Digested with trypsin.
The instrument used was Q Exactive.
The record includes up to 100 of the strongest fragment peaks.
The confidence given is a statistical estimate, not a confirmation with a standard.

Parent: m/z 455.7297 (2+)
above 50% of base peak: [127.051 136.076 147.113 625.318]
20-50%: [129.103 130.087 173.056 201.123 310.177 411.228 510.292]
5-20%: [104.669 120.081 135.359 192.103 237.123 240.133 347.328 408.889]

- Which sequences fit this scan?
  #1 GDIDVTYK, almost certain, 99%

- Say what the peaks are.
  y_1	147.113
y_2	310.177
y_3	411.228
y_4	510.292
y_5	625.318
b_2	173.056
y_1-18	129.103
y_1-17	130.087
int VT	201.123
imm. Y	136.076

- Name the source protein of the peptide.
  Replication restart protein PriA (priA, P94461), residues 159 to 166.